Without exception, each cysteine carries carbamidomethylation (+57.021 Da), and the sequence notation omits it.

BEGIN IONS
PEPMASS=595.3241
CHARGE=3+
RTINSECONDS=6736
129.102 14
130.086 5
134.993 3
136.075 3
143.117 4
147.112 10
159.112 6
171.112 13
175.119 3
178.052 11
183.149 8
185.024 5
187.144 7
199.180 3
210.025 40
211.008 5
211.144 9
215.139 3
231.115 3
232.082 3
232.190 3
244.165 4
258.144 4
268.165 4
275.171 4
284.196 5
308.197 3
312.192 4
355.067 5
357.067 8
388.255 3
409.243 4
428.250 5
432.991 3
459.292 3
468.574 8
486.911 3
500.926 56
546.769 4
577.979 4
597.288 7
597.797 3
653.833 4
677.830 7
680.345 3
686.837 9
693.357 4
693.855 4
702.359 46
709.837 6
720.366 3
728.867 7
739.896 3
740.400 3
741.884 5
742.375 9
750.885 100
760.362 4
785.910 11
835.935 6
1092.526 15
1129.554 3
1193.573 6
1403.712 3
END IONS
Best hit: LGLPPLTPEQQEALQK, carrying a sodium ion in place of a proton (+21.982 Da) at an undetermined site
Confidence: 0.90
Precursor neutral mass: 1782.950 Da
Matched peaks: y1 (147.11), y2 (275.17), y3 (388.26), y4 (459.29), y9 (1092.53), y9²⁺ (546.77), y10 (1193.57), y10²⁺ (597.29), y11²⁺ (653.83), y12 (1403.71), y12²⁺ (702.36), y13²⁺ (750.89), y13³⁺ (500.93), y15²⁺ (835.94), b2 (171.11), b3 (284.20), y1-H2O (129.10), y1-NH3 (130.09), y2-NH3 (258.14), y6-H2O (720.37), y12-H2O²⁺ (693.36), y13-H2O²⁺ (741.88), y13-NH3²⁺ (742.38), a2 (143.12), internal LP-CO (183.15), internal LT-CO (187.14), internal LP (211.14), internal LT (215.14), internal GLP (268.17), internal LPP (308.20), internal PLT (312.19), internal PPLT (409.24), y12-H2O²⁺ isotope (693.86)

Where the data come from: Species listed for the study: Homo sapiens and Mus musculus. Digest: trypsin. Note that the instrument was Q Exactive.